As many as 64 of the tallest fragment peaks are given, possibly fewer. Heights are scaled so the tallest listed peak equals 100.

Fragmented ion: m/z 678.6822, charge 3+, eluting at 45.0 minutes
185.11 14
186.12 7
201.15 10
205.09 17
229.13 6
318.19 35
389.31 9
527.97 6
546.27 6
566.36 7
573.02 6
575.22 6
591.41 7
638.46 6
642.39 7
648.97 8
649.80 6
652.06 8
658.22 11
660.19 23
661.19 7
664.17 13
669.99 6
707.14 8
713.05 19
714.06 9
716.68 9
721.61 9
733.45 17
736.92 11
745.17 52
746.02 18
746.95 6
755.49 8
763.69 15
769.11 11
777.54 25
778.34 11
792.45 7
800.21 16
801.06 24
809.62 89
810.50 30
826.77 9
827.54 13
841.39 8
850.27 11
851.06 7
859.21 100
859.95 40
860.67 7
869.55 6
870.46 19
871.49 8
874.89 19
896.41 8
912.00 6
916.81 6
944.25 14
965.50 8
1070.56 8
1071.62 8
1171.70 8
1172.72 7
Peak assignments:
- y5, 591.41
- y7 +AA, 733.45
- y8 +H, 870.46
- y10 +TV, 1070.56
- y11 +T, 1171.70
- y12 2+ +M(ox), 660.19
- y13 2+ +L, 716.68
- y14 2+ +G, 745.17
- y15 2+ +E, 809.62
- y16 2+ +V, 859.21
- y18 2+ +GI, 944.25
- b2 +FG, 205.09
- b3 +I, 318.19
- b5 +VE, 546.27
- b12-H2O 2+, 642.39
- a4, 389.31
- y8 13C, 871.49
- y11 13C, 1172.72
Possible identities:
1) FGIVEGLM(ox)TTVHAATNTQK - 99%
Mods: oxidation on M8 | Matched intensity: 46% | Taxon: Ruminiclostridium cellulolyticum | Residues the ladder does not order: T10-V11, T15-K19

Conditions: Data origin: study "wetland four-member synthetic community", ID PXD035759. Recorded for this sample: organism: Ruminiclostridium cellulolyticum + Desulfovibrio vulgaris + Methanospirillum hungatei + Methanosaeta concilii; strain: H10 + Hildenborough + JF-1 + GP6; material: cells (quad-culture cell pellet); medium: modified VM medium with 10 g/L cellulose. Digestion: trypsin. Fragmentation by HCD; spectra measured on LTQ Orbitrap Elite. Fragment tolerance: 0.5 m/z.